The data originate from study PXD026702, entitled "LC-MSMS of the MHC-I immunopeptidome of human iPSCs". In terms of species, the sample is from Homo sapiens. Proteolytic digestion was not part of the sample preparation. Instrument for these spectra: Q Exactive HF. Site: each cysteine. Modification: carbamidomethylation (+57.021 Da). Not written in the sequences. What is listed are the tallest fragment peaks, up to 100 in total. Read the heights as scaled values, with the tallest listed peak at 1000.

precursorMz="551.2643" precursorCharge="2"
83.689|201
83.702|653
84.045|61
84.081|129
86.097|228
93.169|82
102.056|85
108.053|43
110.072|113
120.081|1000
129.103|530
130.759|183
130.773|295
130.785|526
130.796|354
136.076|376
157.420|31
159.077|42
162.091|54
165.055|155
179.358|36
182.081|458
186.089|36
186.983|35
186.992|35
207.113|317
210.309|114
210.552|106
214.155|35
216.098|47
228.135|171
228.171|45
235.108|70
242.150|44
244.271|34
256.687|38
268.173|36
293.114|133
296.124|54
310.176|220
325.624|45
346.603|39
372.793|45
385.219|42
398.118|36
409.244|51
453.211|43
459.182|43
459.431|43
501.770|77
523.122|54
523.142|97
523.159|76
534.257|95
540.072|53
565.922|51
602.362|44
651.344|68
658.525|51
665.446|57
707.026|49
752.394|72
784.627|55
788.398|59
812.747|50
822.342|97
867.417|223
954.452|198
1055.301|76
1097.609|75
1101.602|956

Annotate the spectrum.
182.081 [y1], 310.176 [y2], 409.244 [y3], 651.344 [y6], 752.394 [y7], 867.417 [y8], 954.452 [y9], 235.108 [b2], 207.113 [a2], 228.135 [int GAV], 84.081 [immonium K-NH3], 120.081 [immonium F], 136.076 [immonium Y]

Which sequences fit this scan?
{"FSDTNGAVKY": 0.99}

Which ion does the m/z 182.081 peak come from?
You are looking at y1 at m/z 182.081, which corresponds to the last residue (Y), charge 1+.

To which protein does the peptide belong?
Receptor-type tyrosine-protein phosphatase beta (PTPRB, P23467), residues 1478 to 1487.

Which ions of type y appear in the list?
y1, y2, y3, y6, y7, y8 and y9.